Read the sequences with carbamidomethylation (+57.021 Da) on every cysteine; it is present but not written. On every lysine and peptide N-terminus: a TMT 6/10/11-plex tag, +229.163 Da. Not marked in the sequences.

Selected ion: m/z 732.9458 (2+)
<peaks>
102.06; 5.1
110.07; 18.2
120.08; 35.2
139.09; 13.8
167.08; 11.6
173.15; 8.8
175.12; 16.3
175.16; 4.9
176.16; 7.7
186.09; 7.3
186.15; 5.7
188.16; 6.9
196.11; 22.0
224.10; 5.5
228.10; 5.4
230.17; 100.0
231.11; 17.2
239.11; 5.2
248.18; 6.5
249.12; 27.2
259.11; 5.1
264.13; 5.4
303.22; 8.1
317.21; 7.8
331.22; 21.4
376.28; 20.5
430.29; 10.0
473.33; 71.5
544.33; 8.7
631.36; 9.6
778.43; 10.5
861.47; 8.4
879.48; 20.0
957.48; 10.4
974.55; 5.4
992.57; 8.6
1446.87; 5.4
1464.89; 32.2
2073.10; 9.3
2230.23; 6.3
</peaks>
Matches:
- TVNSFTIPK, high, 99%
Modifications: only the fixed ones
Formula: C62[13C]8H115N13[15N]2O18
Matched intensity: 60%
Species: Homo sapiens
Observed mass: 1463.877 Da
Assigned peaks: y1 = 376.28 | y2 = 473.33 | b1 = 331.22 | b2 = 430.29 | b3 = 544.33 | b4 = 631.36 | b5 = 778.43 | b6 = 879.48 | b7 = 992.57 | b6-18 = 861.47 | b7-18 = 974.55 | a1 = 303.22 | parent = 1464.89 | imm. F = 120.08 | whole tag = 230.17

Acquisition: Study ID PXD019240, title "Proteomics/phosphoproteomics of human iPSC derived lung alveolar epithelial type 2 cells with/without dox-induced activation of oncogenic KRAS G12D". Derived from Homo sapiens. Recorded for this sample: strain: iPSC line with NKX2-1 GFP and SFTPC tdTomato reporters; material: iPSC-derived alveolar epithelial type 2 cells; genotype: doxycycline-inducible KRAS G12D in AAVS1; extract: whole proteome; tmt mix: doxycycline vs vehicle. Enzyme: trypsin. Spectrometer: Q Exactive HF-X. Where isotope peaks gave a fragment's charge, it was converted to its singly charged m/z.